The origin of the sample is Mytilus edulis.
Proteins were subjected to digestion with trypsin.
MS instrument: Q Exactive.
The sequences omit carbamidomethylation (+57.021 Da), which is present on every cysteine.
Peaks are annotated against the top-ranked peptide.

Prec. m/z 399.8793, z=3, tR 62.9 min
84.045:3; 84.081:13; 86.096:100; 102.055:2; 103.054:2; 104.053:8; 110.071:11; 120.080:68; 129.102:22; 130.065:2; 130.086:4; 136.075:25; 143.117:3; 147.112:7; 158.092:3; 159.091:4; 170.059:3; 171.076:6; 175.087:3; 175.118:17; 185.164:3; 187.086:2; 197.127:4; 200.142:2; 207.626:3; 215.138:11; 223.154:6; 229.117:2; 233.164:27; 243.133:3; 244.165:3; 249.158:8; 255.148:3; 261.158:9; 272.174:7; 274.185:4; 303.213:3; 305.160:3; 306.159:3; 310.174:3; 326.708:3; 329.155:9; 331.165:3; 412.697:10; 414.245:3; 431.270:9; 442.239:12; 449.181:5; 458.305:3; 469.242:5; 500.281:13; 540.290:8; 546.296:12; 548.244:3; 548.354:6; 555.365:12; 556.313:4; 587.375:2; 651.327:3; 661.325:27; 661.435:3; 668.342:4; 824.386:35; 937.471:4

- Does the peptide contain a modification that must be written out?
  None.

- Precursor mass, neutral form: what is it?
  The expression (m/z − 1.00728) × 3 evaluates to 1196.616 Da.

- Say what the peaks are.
  175.118: y(1) +R; 303.213: y(2) +K; 431.270: y(3) +Q; 546.296: y(4) +D; 661.325: y(5) +D; 331.165: y(5)^2; 824.386: y(6) +Y; 412.697: y(6)^2; 937.471: y(7) +L; 469.242: y(7)^2; 261.158: b(2) +IF; 158.092: y(1)-17; 414.245: y(3)-17; 207.626: y(3)-17^2; 233.164: a(2); 84.045: immonium Q-17; 84.081: immonium K-17; 86.096: immonium L/I; 120.080: immonium F; 136.075: immonium Y

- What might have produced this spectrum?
  IFLYDDQKR
Estimated confidence: confident, 99%

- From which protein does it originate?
  E3.1.3.5 (MEDL_5291, A0A8S3Q0V9), residues 247 to 255.

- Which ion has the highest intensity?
  You are looking at immonium L/I at m/z 86.096, which corresponds to the immonium ion of leucine or isoleucine.

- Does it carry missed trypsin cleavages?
  missed=1; after K8.